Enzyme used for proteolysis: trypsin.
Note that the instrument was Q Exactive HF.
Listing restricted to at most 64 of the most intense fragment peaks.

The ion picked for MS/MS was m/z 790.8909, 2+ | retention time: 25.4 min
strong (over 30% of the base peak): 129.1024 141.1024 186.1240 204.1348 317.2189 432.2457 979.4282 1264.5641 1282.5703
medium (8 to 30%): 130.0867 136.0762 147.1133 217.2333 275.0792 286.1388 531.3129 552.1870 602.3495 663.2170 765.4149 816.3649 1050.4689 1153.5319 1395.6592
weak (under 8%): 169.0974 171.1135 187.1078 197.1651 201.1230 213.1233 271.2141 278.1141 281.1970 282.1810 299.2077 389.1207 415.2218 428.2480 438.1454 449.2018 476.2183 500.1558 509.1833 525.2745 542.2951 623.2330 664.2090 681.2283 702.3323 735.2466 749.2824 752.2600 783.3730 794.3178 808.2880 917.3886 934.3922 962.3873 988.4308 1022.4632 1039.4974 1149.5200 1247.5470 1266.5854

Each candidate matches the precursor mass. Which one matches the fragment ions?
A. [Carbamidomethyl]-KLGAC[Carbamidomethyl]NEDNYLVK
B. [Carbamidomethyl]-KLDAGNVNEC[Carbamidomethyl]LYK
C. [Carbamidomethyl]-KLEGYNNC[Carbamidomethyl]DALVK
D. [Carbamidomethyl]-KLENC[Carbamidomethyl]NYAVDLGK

Option D: [Carbamidomethyl]-KLENC[Carbamidomethyl]NYAVDLGK. Looking at matched b and y ions, we get 5 for A, 7 for B, 7 for C and 20 for D.

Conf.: 0.85
Alternatives: K[Carbamidomethyl]LENC[Carbamidomethyl]NYAVDLGK (0.05)
Fragment matches (first sequence):
- b1, 186.1240
- y2, 204.1348
- y3, 317.2189
- b10, 1264.5641
- y4, 432.2457
- b7, 979.4282
- y1-H2O, 129.1024
- y11, 1282.5703
- y5, 531.3129
- b6, 816.3649
- y1, 147.1133
- b8, 1050.4689
- y1-NH3, 130.0867
- immonium Y, 136.0762
- y6, 602.3495
- y12, 1395.6592
- y10, 1153.5319
- internal-NC[Carbamidomethyl], 275.0792
- internal-NC[Carbamidomethyl]NY, 552.1870
- y7, 765.4149
- internal-AVD, 286.1388
- b2-H2O, 281.1970
- a2, 271.2141
- y2-NH3, 187.1078
- b2, 299.2077
- b10-NH3, 1247.5470
- b2-NH3, 282.1810
- y9, 1039.4974
- b3, 428.2480
- internal-C[Carbamidomethyl]NY, 438.1454
- y4-NH3, 415.2218
- internal-YAVD, 449.2018
- internal-NY, 278.1141
- b5, 702.3323
- b4, 542.2951
- y9-NH3, 1022.4632
- internal-C[Carbamidomethyl]NYA, 509.1833
- b4-NH3, 525.2745
- internal-AV, 171.1135